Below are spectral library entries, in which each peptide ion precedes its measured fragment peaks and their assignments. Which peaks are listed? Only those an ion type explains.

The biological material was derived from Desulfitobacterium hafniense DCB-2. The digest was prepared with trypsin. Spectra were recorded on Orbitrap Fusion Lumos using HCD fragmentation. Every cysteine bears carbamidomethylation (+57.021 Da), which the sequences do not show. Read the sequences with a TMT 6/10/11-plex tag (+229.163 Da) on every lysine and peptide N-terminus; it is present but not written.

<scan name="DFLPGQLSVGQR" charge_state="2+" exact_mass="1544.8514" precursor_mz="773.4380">
<peakList>
<ion mz="175.1197" intensity="23" ann="y1"/>
<ion mz="186.0881" intensity="10" ann="int. GQ"/>
<ion mz="230.1712" intensity="52" ann="cleaved tag"/>
<ion mz="283.1414" intensity="36" ann="int. PGQ"/>
<ion mz="286.1521" intensity="5" ann="y2-NH3"/>
<ion mz="343.1741" intensity="9" ann="y3-NH3"/>
<ion mz="345.1989" intensity="69" ann="b1"/>
<ion mz="360.2005" intensity="9" ann="y3"/>
<ion mz="396.2264" intensity="9" ann="int. LPGQ"/>
<ion mz="459.2694" intensity="7" ann="y4"/>
<ion mz="464.2731" intensity="35" ann="a2"/>
<ion mz="483.2587" intensity="7" ann="int. PGQLS"/>
<ion mz="492.2684" intensity="71" ann="b2"/>
<ion mz="529.2751" intensity="5" ann="y5-NH3"/>
<ion mz="546.3020" intensity="6" ann="y5"/>
<ion mz="577.3577" intensity="23" ann="a3"/>
<ion mz="587.3386" intensity="13" ann="b3-H2O"/>
<ion mz="605.3526" intensity="62" ann="b3"/>
<ion mz="659.3881" intensity="7" ann="y6"/>
<ion mz="759.4276" intensity="9" ann="b5"/>
<ion mz="844.4669" intensity="11" ann="y8"/>
<ion mz="859.4916" intensity="7" ann="a6"/>
<ion mz="887.4867" intensity="20" ann="b6"/>
<ion mz="923.5113" intensity="5" ann="y9-H2O"/>
<ion mz="924.4946" intensity="11" ann="y9-NH3"/>
<ion mz="941.5200" intensity="100" ann="y9"/>
<ion mz="1000.5705" intensity="7" ann="b7"/>
<ion mz="1054.6041" intensity="17" ann="y10"/>
<ion mz="1069.5918" intensity="5" ann="b8-H2O"/>
<ion mz="1087.6041" intensity="5" ann="b8"/>
<ion mz="1201.6737" intensity="48" ann="y11"/>
</peakList>
</scan>
Reliability: confident, 99%

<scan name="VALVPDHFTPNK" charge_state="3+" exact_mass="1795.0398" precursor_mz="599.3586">
<peakList>
<ion mz="110.0720" intensity="100" ann="immonium H"/>
<ion mz="120.0815" intensity="13" ann="immonium F"/>
<ion mz="213.0884" intensity="9" ann="int. PD"/>
<ion mz="225.0994" intensity="13" ann="int. DH-CO"/>
<ion mz="230.1717" intensity="80" ann="cleaved tag"/>
<ion mz="253.0946" intensity="8" ann="int. DH"/>
<ion mz="294.1931" intensity="8" ann="y3++"/>
<ion mz="301.2460" intensity="8" ann="a1"/>
<ion mz="329.2415" intensity="22" ann="b1"/>
<ion mz="350.1487" intensity="11" ann="int. PDH"/>
<ion mz="376.2786" intensity="47" ann="y1"/>
<ion mz="400.2782" intensity="29" ann="b2"/>
<ion mz="481.2913" intensity="10" ann="b7++"/>
<ion mz="490.3232" intensity="19" ann="y2"/>
<ion mz="513.3633" intensity="71" ann="b3"/>
<ion mz="587.3760" intensity="83" ann="y3"/>
<ion mz="612.4327" intensity="80" ann="b4"/>
<ion mz="688.4232" intensity="26" ann="y4"/>
<ion mz="824.5120" intensity="19" ann="b6"/>
<ion mz="835.4915" intensity="19" ann="y5"/>
</peakList>
</scan>
Reliability: confident, 99%

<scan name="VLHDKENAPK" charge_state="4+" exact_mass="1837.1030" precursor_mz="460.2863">
<peakList>
<ion mz="110.0721" intensity="54" ann="immonium H"/>
<ion mz="230.1726" intensity="79" ann="cleaved tag"/>
<ion mz="237.1705" intensity="27" ann="y2++"/>
<ion mz="253.0955" intensity="5" ann="int. HD"/>
<ion mz="290.1977" intensity="31" ann="b3++"/>
<ion mz="301.2470" intensity="11" ann="a1"/>
<ion mz="329.2425" intensity="37" ann="b1"/>
<ion mz="347.7119" intensity="44" ann="b4++"/>
<ion mz="351.2313" intensity="20" ann="b5+++"/>
<ion mz="376.2805" intensity="53" ann="y1"/>
<ion mz="394.2462" intensity="21" ann="b6+++"/>
<ion mz="414.3329" intensity="6" ann="a2"/>
<ion mz="432.2609" intensity="33" ann="b7+++"/>
<ion mz="442.3283" intensity="79" ann="b2"/>
<ion mz="455.9404" intensity="6" ann="b8+++"/>
<ion mz="473.2975" intensity="4" ann="int. DK"/>
<ion mz="473.3344" intensity="100" ann="y2"/>
<ion mz="487.3141" intensity="3" ann="int. KE"/>
<ion mz="526.3440" intensity="4" ann="b5++"/>
<ion mz="544.3728" intensity="7" ann="y3"/>
<ion mz="572.8657" intensity="4" ann="y6++"/>
<ion mz="573.3656" intensity="4" ann="y6++ iso1"/>
<ion mz="579.3890" intensity="4" ann="b3"/>
<ion mz="590.8663" intensity="4" ann="b6++"/>
<ion mz="601.3583" intensity="5" ann="int. KEN"/>
<ion mz="602.3436" intensity="3" ann="int. DKE"/>
<ion mz="621.8664" intensity="2" ann="y7-NH3++"/>
<ion mz="630.3799" intensity="3" ann="y7++"/>
<ion mz="647.8879" intensity="9" ann="b7++"/>
<ion mz="658.4171" intensity="4" ann="y4"/>
<ion mz="694.4172" intensity="6" ann="b4"/>
<ion mz="716.3867" intensity="6" ann="int. DKEN"/>
</peakList>
</scan>
Reliability: confident, 99%

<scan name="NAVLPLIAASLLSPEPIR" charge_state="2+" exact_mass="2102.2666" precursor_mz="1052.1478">
<peakList>
<ion mz="175.1199" intensity="14" ann="y1"/>
<ion mz="183.1499" intensity="10" ann="int. LP-CO"/>
<ion mz="211.1453" intensity="12" ann="int. LP"/>
<ion mz="230.1713" intensity="18" ann="cleaved tag"/>
<ion mz="324.2296" intensity="8" ann="int. LPL"/>
<ion mz="344.2151" intensity="35" ann="b1"/>
<ion mz="368.2315" intensity="22" ann="y3-NH3"/>
<ion mz="385.2580" intensity="16" ann="y3"/>
<ion mz="387.2578" intensity="21" ann="a2"/>
<ion mz="395.2693" intensity="6" ann="int. PLIA"/>
<ion mz="415.2527" intensity="78" ann="b2"/>
<ion mz="486.3273" intensity="24" ann="a3"/>
<ion mz="497.2964" intensity="4" ann="b3-NH3"/>
<ion mz="514.3218" intensity="97" ann="b3"/>
<ion mz="553.3376" intensity="7" ann="int. PLIAAS"/>
<ion mz="594.3262" intensity="6" ann="y5-NH3"/>
<ion mz="599.4112" intensity="6" ann="a4"/>
<ion mz="611.3535" intensity="14" ann="y5"/>
<ion mz="627.4066" intensity="52" ann="b4"/>
<ion mz="698.3860" intensity="6" ann="y6"/>
<ion mz="811.4714" intensity="9" ann="y7"/>
<ion mz="837.5449" intensity="14" ann="b6"/>
<ion mz="1011.5891" intensity="8" ann="y9"/>
<ion mz="1082.6239" intensity="13" ann="y10"/>
<ion mz="1153.6630" intensity="19" ann="y11"/>
<ion mz="1266.7460" intensity="11" ann="y12"/>
<ion mz="1379.8303" intensity="8" ann="y13"/>
<ion mz="1476.8844" intensity="100" ann="y14"/>
<ion mz="1689.0344" intensity="7" ann="y16"/>
<ion mz="1760.0732" intensity="9" ann="y17"/>
</peakList>
</scan>
Reliability: confident, 99%